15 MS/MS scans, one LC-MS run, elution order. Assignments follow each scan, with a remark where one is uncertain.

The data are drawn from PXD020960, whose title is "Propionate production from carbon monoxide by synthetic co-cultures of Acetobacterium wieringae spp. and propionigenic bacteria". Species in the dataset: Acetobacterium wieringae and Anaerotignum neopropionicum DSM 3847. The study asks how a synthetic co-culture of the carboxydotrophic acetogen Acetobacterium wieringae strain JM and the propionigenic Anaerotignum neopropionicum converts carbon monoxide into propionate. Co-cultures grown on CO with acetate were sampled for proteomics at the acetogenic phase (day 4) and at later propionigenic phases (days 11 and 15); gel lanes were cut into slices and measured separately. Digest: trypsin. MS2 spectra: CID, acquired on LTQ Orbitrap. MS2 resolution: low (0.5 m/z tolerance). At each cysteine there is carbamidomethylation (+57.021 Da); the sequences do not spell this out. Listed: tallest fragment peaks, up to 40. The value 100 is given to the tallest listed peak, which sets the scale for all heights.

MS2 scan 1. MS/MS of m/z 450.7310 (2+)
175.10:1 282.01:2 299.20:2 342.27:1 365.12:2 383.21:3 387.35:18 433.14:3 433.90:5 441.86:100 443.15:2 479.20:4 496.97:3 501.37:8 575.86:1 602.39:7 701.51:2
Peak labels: 387.35 [y3 +PDR], 501.37 [y4 +N], 602.39 [y5 +T], 701.51 [y6 +V], 383.21 [b4-NH3], 441.86 [parent-H2O++]
Proposed peptides:
  QAVTNPDR [99%]
Precursor error: +1.5 ppm; Observed mass: 899.447 Da; Stretches of unproven order: Q1-A2, P6-R8

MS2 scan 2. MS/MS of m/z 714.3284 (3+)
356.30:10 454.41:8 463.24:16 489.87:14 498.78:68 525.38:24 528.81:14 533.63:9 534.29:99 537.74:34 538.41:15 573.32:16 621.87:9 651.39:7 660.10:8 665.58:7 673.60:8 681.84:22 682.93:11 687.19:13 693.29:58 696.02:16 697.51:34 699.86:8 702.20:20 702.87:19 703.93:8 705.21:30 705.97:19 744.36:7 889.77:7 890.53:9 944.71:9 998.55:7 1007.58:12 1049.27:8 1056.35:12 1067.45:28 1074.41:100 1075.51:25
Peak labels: 651.39 [y6], 890.53 [y9 +PAA], 1074.41 [y11 +PS], 537.74 [y11++], 573.32 [y12++ +A], 696.02 [b6], 463.24 [b9++ +SAA], 498.78 [b10++ +A], 1067.45 [b11 +A], 534.29 [b11++], 705.21 [y7-NH3], 528.81 [y11-H2O++], 1049.27 [b11-H2O], 525.38 [b11-H2O++], 665.58 [b14-H2O++], 1075.51 [y11 isotope]
Proposed peptides:
  QVM(ox)SSM(ox)SAAAAPSPAACGTVSK [60%]
Observed mass: 2139.963 Da

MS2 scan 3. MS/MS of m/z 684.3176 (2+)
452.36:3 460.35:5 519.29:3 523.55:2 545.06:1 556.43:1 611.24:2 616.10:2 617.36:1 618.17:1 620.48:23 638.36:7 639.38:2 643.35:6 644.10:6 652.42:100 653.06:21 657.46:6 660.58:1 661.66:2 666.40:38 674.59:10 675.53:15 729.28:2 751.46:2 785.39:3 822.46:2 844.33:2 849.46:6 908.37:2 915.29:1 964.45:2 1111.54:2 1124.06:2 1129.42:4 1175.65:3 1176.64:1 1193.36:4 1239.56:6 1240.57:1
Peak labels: 460.35 [y4], 849.46 [y7 +M(ox)LE], 1239.56 [y11], 620.48 [y11++], 519.29 [b5], 666.40 [b6 +M(ox)], 908.37 [b8 +LE], 1175.65 [b11-H2O], 638.36 [a6], 751.46 [a7], 675.53 [parent-H2O++], 1176.64 [b11-H2O isotope], 1240.57 [y11 isotope]
Proposed peptides:
  KGAM(ox)DM(ox)LEVADR [99%]
Precursor error: -1.1 ppm; Observed mass: 1366.621 Da; Stretches of unproven order: G2-D5, L7-E8, V9-R12

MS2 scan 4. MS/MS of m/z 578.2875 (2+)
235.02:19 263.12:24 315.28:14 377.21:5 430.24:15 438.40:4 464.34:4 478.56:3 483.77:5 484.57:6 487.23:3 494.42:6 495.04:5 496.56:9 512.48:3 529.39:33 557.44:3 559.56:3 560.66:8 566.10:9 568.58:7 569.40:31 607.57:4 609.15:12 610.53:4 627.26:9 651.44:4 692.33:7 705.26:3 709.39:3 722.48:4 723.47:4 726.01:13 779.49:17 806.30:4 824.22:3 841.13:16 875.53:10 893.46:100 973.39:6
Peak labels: 315.28 [y3 +PAK], 430.24 [y4 +D], 529.39 [y5 +V], 692.33 [y6 +Y], 779.49 [y7 +S], 893.46 [y8 +N], 263.12 [b2 +YV], 377.21 [b3 +N], 464.34 [b4 +S], 627.26 [b5 +Y], 875.53 [y8-H2O], 609.15 [b5-H2O], 709.39 [b6-NH3], 235.02 [a2], 569.40 [parent-H2O++]
Proposed peptides:
  YVNSYVDPAK [99%]
Precursor error: -0.3 ppm; Observed mass: 1154.560 Da; Stretches of unproven order: Y1-V2, P8-K10

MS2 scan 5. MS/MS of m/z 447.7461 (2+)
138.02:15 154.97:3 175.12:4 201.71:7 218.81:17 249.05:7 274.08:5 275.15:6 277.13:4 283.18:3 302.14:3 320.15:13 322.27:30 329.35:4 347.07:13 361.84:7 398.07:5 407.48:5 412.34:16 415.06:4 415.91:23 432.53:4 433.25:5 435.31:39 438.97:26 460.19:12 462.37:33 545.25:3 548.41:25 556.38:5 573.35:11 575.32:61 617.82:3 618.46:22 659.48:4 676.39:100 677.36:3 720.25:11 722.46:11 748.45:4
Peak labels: 175.12 [y1 +R], 322.27 [y2 +F], 435.31 [y3 +L], 548.41 [y4 +I], 676.39 [y5 +Q], 412.34 [y6++ +M(ox)], 218.81 [b2 +AM(ox)], 347.07 [b3 +Q], 460.19 [b4 +I], 573.35 [b5 +L], 720.25 [b6 +F], 659.48 [y5-NH3], 556.38 [b5-NH3], 545.25 [a5], 438.97 [parent-H2O++], 677.36 [y5 isotope]
Proposed peptides:
  AM(ox)QILFR [99%]
Precursor error: -1.9 ppm; Observed mass: 893.478 Da; Stretches of unproven order: none

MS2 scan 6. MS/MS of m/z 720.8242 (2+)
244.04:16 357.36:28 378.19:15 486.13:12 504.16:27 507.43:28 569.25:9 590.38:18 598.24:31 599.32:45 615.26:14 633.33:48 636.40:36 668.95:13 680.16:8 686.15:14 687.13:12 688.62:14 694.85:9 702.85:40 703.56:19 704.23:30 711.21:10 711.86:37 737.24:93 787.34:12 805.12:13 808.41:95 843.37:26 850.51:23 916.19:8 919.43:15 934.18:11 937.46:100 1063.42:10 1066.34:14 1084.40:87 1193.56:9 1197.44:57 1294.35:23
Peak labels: 378.19 [y3 +CAK], 636.40 [y5 +EE], 737.24 [y6 +T], 850.51 [y7 +L], 937.46 [y8 +S], 1084.40 [y9 +M(ox)], 1197.44 [y10 +L], 599.32 [y10++], 244.04 [b2 +NE], 357.36 [b3 +L], 504.16 [b4 +M(ox)], 704.23 [b6 +SL], 805.12 [b7 +T], 934.18 [b8 +E], 1063.42 [b9 +E], 1294.35 [b11 +CA], 919.43 [y8-H2O], 1066.34 [y9-H2O], 590.38 [y10-H2O++], 486.13 [b4-H2O], 686.15 [b6-H2O], 787.34 [b7-H2O], 711.86 [parent-H2O++]
Proposed peptides:
  NELM(ox)SLTEECAK [99%]
Precursor error: +4.6 ppm; Observed mass: 1439.634 Da; Stretches of unproven order: N1-E2, C10-A11

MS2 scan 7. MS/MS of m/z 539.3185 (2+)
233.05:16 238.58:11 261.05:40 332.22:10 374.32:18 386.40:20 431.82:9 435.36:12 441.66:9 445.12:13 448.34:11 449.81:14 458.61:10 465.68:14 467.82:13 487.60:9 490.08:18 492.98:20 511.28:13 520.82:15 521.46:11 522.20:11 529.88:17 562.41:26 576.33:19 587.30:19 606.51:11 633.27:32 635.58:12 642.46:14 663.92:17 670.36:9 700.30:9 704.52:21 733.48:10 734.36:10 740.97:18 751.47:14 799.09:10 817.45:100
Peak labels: 562.41 [y6], 633.27 [y7 +A], 704.52 [y8 +A], 817.45 [y9 +L], 261.05 [b2 +IF], 374.32 [b3 +L], 445.12 [b4 +A], 587.30 [b6 +AA], 670.36 [b7-H2O], 233.05 [a2]
Proposed peptides:
  IFLAAATAATK [99%]
Precursor error: -0.5 ppm; Observed mass: 1076.622 Da; Stretches of unproven order: I1-F2, T7-K11

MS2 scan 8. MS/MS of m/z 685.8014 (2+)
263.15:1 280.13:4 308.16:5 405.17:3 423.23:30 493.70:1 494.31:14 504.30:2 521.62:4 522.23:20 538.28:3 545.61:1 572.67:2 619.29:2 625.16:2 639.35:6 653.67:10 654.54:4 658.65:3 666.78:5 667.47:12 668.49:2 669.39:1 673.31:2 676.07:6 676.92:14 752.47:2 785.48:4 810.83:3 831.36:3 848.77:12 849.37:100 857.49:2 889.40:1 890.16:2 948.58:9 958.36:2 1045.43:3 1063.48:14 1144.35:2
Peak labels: 538.28 [y4], 639.35 [y5 +T], 849.37 [y7 +PI], 948.58 [y8 +V], 1063.48 [y9 +D], 308.16 [b2 +CF], 522.23 [b4 +DV], 619.29 [b5 +P], 831.36 [y7-H2O], 1045.43 [y9-H2O], 405.17 [b3-H2O], 504.30 [b4-H2O], 280.13 [a2], 494.31 [a4], 423.23 [b3 or y3], 676.92 [parent-H2O++]
Proposed peptides:
  CFDVPITDEM(ox)K [99%]
Precursor error: -0.8 ppm; Observed mass: 1369.588 Da; Stretches of unproven order: C1-F2, D8-K11

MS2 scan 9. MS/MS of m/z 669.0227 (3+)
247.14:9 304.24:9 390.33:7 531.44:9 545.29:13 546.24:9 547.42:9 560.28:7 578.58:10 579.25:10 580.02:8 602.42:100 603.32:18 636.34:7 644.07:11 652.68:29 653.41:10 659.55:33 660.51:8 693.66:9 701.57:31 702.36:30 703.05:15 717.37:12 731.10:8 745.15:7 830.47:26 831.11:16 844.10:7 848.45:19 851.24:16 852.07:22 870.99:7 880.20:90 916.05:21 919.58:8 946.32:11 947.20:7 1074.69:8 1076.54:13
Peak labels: 304.24 [y2 +ER], 531.44 [y9++], 731.10 [y12++ +GRW], 830.47 [y15++ +AAG], 545.29 [b6], 602.42 [b7 +G], 659.55 [b12++], 851.24 [b16++], 916.05 [b17++ +E], 603.32 [b7 isotope]
Proposed peptides:
  TPFAAGGRWLM(ox)IPVTSER [30%]
Observed mass: 2004.046 Da

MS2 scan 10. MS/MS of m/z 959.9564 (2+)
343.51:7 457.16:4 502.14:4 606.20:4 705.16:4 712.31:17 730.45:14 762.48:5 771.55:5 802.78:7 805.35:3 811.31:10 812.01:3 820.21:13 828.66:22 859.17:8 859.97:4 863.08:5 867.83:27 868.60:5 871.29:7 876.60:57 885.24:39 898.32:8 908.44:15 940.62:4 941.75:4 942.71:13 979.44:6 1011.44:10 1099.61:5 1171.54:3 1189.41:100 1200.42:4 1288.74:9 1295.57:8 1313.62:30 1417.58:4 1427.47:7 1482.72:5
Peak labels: 908.44 [y9], 979.44 [y10 +A], 1189.41 [y12 +PL], 1288.74 [y13 +V], 1417.58 [y14 +E], 502.14 [b5], 730.45 [b7 +EV], 940.62 [b9 +PL], 1011.44 [b10 +A], 1171.54 [y12-H2O], 712.31 [b7-H2O]
Proposed peptides:
  GTDDIEVPLAGGECVTSAK [90%]
Precursor error: -0.4 ppm; Observed mass: 1917.898 Da; Stretches of unproven order: G1-I5, P8-L9, G11-K19

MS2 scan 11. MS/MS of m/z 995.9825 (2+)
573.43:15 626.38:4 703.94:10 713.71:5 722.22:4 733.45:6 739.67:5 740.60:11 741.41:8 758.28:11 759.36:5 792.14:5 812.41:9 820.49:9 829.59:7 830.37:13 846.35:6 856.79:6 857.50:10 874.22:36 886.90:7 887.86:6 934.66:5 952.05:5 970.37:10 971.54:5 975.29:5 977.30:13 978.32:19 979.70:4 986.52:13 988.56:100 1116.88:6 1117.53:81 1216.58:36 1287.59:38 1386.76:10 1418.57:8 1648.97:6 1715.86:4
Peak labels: 573.43 [y5], 733.45 [y6 +C], 820.49 [y7 +S], 988.56 [y9 +PA], 1117.53 [y10 +E], 1216.58 [y11 +V], 1287.59 [y12 +A], 1386.76 [y13 +V], 1648.97 [y15 +DF], 874.22 [b8], 1418.57 [b13], 1715.86 [b16 +PSL], 970.37 [y9-H2O], 758.28 [b7-NH3], 857.50 [b8-NH3], 986.52 [b9-NH3], 846.35 [a8], 759.36 [b7-NH3 isotope]
Proposed peptides:
  NDIDFVAVEPASCPSLTR [99%]
Precursor error: +1.9 ppm; Observed mass: 1989.950 Da; Stretches of unproven order: N1-I3, D4-F5, P10-A11, P14-L16, T17-R18

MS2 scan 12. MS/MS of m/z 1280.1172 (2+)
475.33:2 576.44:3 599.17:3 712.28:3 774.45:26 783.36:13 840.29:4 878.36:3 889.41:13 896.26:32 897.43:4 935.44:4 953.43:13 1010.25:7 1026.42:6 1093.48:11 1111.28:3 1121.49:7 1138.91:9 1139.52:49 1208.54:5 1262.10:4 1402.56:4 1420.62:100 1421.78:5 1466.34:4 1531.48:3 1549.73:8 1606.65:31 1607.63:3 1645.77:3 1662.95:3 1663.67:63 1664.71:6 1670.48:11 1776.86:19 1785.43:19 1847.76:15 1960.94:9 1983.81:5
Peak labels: 475.33 [y4], 576.44 [y5 +T], 774.45 [y7 +PT], 889.41 [y8 +D], 1093.48 [y10 +GF], 1208.54 [y11 +D], 1420.62 [y13 +PD], 1549.73 [y14 +E], 1606.65 [y15 +G], 1663.67 [y16 +G], 1776.86 [y17 +I], 1847.76 [y18 +A], 1960.94 [y19 +L], 599.17 [b6], 712.28 [b7 +L], 783.36 [b8 +A], 896.26 [b9 +I], 953.43 [b10 +G], 1139.52 [b12 +GE], 1670.48 [b17], 1983.81 [b20 +DPT], 1402.56 [y13-H2O], 1531.48 [y14-H2O], 1645.77 [y16-H2O], 878.36 [b9-H2O], 935.44 [b10-H2O], 1121.49 [b12-H2O], 897.43 [b9 isotope], 1421.78 [y13 isotope], 1607.63 [y15 isotope], 1664.71 [y16 isotope]
Proposed peptides:
  AADELVLAIGGEPDDGFDPTTGWGR [90%]
Precursor error: +10.7 ppm; Observed mass: 2558.220 Da; Stretches of unproven order: A1-V6, P13-D14, G16-F17, P19-T20, G22-R25

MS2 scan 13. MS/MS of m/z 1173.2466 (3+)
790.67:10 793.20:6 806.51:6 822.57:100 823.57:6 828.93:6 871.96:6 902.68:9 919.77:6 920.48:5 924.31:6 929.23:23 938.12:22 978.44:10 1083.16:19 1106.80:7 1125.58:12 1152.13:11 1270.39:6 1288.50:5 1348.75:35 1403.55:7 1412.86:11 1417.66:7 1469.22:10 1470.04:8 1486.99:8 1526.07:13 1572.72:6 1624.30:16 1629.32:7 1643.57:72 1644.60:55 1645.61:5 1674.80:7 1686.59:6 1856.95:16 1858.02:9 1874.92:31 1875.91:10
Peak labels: 978.44 [y9], 1125.58 [y10 +M(ox)], 1288.50 [y11 +Y], 1417.66 [y12 +E], 1643.57 [y14 +PE], 822.57 [y14++], 871.96 [y15++ +V], 1412.86 [y24++], 1469.22 [y25++ +L], 1526.07 [y26++ +L], 1083.16 [y28+++ +PV], 920.48 [b9], 1674.80 [b15], 1874.92 [b17 +TV], 938.12 [b17++], 1572.72 [b28++], 1629.32 [b29++ +L], 1403.55 [y24-H2O++], 1856.95 [b17-H2O], 1644.60 [y14 isotope], 1858.02 [b17-H2O isotope], 1875.91 [b17 isotope]
Proposed peptides:
  EAAPVLLEPIYHIDITVPEEYM(ox)GDIM(ox)GDLNK [99%]
Precursor error: +3.8 ppm; Observed mass: 3516.718 Da; Stretches of unproven order: E1-A3, P4-V5, E8-P9, I10-I15, P18-E19, G23-D28, N30-K31

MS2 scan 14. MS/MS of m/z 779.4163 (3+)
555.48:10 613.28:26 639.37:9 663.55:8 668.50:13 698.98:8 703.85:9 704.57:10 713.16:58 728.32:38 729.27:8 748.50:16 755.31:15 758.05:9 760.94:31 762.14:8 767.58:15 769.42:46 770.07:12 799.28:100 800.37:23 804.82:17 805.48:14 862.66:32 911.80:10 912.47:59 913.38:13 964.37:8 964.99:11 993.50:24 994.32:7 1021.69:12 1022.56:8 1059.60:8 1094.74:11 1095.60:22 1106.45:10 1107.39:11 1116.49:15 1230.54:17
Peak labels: 613.28 [y5], 728.32 [y6 +D], 799.28 [y7 +A], 912.47 [y8 +I], 1059.60 [y9 +F], 1116.49 [y10 +G], 1230.54 [y11 +N], 555.48 [b5], 668.50 [b6 +L], 993.50 [b9 +DPI], 639.37 [b12++ +ING], 713.16 [b13++ +F], 769.42 [b14++ +I], 862.66 [b16++ +AD], 964.99 [b18++ +GM(ox)], 1095.60 [b20++ +DF], 663.55 [y12-H2O++], 760.94 [b14-H2O++ or b14-NH3++], 729.27 [y6 isotope], 800.37 [y7 isotope], 913.38 [y8 isotope], 994.32 [b9 isotope]
Proposed peptides:
  IKAEILDPIINGFIADGM(ox)DFK [99%]
Precursor error: +5.9 ppm; Observed mass: 2335.227 Da; Stretches of unproven order: I1-I5, D7-I9, G17-M18, D19-F20

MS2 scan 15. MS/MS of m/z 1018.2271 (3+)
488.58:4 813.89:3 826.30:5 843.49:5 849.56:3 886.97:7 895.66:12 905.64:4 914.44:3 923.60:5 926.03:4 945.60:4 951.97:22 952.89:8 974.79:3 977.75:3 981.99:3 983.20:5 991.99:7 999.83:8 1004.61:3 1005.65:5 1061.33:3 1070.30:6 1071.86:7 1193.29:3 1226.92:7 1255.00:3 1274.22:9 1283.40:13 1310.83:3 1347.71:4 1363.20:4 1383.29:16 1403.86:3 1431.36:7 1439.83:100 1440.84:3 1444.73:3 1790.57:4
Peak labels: 843.49 [y7], 914.44 [y8 +A], 951.97 [y28+++], 813.89 [b16++], 1070.30 [b22++], 1226.92 [b25++ +AEI], 1283.40 [b26++ +I], 1347.71 [b27++ +E], 1383.29 [b28++ +A], 1439.83 [b29++ +I], 1310.83 [y26-H2O++], 1274.22 [b26-H2O++]
Proposed peptides:
  SLITNKEDLGEALNAGLATAVGAEIIEAIR [90%]
Precursor error: +4.7 ppm; Observed mass: 3051.659 Da; Stretches of unproven order: S1-L2, I3-G16, L17-G22, E24-I25